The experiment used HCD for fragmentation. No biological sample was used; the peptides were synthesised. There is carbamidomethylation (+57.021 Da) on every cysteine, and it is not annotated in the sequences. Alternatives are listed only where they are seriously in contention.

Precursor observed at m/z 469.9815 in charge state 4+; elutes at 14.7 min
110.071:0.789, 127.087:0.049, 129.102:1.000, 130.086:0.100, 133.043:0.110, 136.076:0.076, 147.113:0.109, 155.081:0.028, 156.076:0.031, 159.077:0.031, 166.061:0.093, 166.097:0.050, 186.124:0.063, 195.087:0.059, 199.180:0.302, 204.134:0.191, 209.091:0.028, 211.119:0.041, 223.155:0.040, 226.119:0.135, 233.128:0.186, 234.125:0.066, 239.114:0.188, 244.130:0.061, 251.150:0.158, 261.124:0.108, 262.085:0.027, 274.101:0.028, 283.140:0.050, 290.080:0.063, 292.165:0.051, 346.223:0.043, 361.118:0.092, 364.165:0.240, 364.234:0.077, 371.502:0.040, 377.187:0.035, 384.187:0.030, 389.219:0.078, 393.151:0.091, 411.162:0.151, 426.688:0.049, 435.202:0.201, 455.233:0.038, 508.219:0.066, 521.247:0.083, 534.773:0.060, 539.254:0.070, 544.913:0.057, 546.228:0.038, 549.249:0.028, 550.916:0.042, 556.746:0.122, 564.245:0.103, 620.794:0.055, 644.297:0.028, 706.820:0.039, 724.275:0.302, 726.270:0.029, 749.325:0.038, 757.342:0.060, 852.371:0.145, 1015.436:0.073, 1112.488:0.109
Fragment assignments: 110.071 imm. H; 129.102 y1-18; 130.086 y1-17; 133.043 imm. C(cam); 136.076 imm. Y; 147.113 y1; 159.077 int(TG); 186.124 y2-18; 199.180 a2; 204.134 y2; 211.119 int(HT-28); 223.155 int(IH-28); 233.128 int(PY-28); 239.114 int(HT); 244.130 int(DK); 251.150 int(IH); 261.124 int(PY); 262.085 int(CE-28); 274.101 int(TGD); 290.080 int(CE); 292.165 int(YK); 346.223 b3-18; 361.118 int(CEA); 364.165 y3; 364.234 b3; 371.502 y9^3+; 389.219 int(KPY); 411.162 int(HTGD); 426.688 y7^2+; 435.202 y4; 508.219 y8^2+; 549.249 int(PYKC); 550.916 y14^3+; 556.746 y9^2+; 564.245 y5; 620.794 y10^2+; 706.820 y12^2+; 724.275 y6; 749.325 int(PYKCEA); 757.342 y13^2+; 852.371 y7; 1015.436 y8; 1112.488 y9
Sequence: LIHTGDKPYKCEACGK (prob. 99%)
PTMs: only the fixed ones; Theoretical neutral mass: 1875.8971 Da; Mass error: -0.1 ppm; Intensity explained: 84%; Backbone bonds with an ion: 13 of 15; Observed mass: 1875.897 Da; Order taken from the database: G5-D6